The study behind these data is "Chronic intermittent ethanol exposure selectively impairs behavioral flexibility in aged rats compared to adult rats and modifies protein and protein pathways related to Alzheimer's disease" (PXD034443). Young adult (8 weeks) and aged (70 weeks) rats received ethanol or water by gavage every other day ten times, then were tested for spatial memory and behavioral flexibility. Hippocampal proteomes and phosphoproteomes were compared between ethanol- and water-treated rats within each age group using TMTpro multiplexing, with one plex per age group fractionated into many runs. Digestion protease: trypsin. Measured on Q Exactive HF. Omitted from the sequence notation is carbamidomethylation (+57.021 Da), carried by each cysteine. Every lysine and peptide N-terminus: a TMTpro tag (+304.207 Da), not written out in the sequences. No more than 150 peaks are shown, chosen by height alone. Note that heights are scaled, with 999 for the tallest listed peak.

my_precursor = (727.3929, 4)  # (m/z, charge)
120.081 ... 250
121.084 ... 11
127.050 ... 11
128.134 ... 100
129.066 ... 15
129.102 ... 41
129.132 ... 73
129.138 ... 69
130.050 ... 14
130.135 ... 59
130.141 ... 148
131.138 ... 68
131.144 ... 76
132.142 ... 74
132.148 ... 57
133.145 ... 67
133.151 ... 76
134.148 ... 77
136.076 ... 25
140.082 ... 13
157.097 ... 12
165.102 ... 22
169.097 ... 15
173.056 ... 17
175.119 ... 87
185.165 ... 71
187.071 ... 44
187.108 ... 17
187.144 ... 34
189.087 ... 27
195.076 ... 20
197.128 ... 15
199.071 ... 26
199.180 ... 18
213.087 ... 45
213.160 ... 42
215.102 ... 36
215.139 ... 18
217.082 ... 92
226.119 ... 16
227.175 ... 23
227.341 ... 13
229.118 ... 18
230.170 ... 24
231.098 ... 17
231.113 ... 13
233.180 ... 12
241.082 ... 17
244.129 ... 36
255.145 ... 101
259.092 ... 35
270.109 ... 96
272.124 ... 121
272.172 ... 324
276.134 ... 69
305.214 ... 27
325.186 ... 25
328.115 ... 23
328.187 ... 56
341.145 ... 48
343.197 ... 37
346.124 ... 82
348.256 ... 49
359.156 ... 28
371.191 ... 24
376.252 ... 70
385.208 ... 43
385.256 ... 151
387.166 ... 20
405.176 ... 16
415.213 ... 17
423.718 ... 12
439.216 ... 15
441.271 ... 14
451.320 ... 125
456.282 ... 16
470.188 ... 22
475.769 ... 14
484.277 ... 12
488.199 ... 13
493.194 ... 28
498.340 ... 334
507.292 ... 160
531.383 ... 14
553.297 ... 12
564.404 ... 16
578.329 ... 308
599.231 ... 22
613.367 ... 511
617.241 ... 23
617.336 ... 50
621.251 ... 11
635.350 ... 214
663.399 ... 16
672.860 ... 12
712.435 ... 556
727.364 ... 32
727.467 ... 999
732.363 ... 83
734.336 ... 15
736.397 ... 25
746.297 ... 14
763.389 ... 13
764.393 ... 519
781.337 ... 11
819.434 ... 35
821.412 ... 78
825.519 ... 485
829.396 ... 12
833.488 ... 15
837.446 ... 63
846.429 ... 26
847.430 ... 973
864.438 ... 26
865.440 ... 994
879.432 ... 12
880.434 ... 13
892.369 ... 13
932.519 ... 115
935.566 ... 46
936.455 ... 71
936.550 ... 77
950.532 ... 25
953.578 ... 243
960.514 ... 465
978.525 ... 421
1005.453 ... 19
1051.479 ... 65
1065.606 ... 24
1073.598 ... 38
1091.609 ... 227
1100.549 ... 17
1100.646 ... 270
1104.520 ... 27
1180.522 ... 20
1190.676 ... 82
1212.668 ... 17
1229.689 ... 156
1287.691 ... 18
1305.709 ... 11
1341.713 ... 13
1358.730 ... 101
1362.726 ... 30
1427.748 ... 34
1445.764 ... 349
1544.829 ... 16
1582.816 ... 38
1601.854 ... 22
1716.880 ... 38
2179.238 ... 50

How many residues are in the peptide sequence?
Residues: 24.

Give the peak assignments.
Imm-F = 120.081 | Imm-F iso1 = 121.084 | tag reporter = 128.134 | int AG = 129.066 | int GV-CO = 129.102 | tag reporter = 129.132 | tag reporter = 129.138 | tag reporter = 130.135 | tag reporter = 130.141 | tag reporter = 131.138 | tag reporter = 131.144 | tag reporter = 132.142 | tag reporter = 132.148 | tag reporter = 133.145 | tag reporter = 133.151 | tag reporter = 134.148 | int GV = 157.097 | int VS-H2O = 169.097 | int DG = 173.056 | y1 = 175.119 | int LV-CO = 185.165 | int GE = 187.071 | int VS = 187.108 | int TI-CO = 187.144 | int SE-CO = 189.087 | int TI-H2O = 197.128 | int SE-H2O = 199.071 | int IL-CO = 199.180 | int ET-H2O = 213.087 | int LV = 213.160 | int VD = 215.102 | int TI = 215.139 | int SE = 217.082 | int GVS-H2O = 226.119 | int IL = 227.175 | int DL = 229.118 | int ET = 231.098 | int EE-H2O = 241.082 | int GVS = 244.129 | y2-NH3 = 255.145 | int EE = 259.092 | int VDG = 272.124 | y2 = 272.172 | int FQ = 276.134 | intact tag = 305.214 | int SEE-H2O = 328.115 | int LVD = 328.187 | int SEE = 346.124 | a1 = 348.256 | int AGET = 359.156 | int VDGV = 371.191 | b1 = 376.252 | int LVDG = 385.208 | y3 = 385.256 | int EFQ-H2O = 387.166 | int EFQ = 405.176 | int ILVD = 441.271 | int SEEF = 493.194 | y4 = 498.340 | b2 = 507.292 | b3 = 578.329 | y5 = 613.367 | b4-H2O = 617.336 | b4 = 635.350 | y6 = 712.435 | a5 = 736.397 | b5 = 764.393 | y7 = 825.519 | a6 = 837.446 | b6-H2O = 847.430 | b6 = 865.440 | y8-H2O = 935.566 | y8-NH3 = 936.550 | a7 = 950.532 | y8 = 953.578 | b7-H2O = 960.514 | b7 = 978.525 | b8-H2O = 1073.598 | b8 = 1091.609 | y9 = 1100.646 | b9 = 1190.676 | y10-NH3 = 1212.668 | y10 = 1229.689 | b10-H2O = 1287.691 | b10 = 1305.709 | y11-NH3 = 1341.713 | y11 = 1358.730 | b11 = 1362.726 | y12-H2O = 1427.748 | y12 = 1445.764 | y13 = 1544.829 | y14 = 1601.854 | y15 = 1716.880

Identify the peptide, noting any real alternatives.
AMAGETILVDGVSEEFQLVDLLPR
Confidence: 0.99

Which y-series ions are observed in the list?
y1, y2, y3, y4, y5, y6, y7, y8, y9, y10, y11, y12, y13, y14 and y15.

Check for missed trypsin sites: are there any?
None were missed.

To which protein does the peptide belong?
Tenascin-R (Tnr, Q05546), residues 989 to 1012.

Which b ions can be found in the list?
b1, b2, b3, b4, b5, b6, b7, b8, b9, b10 and b11.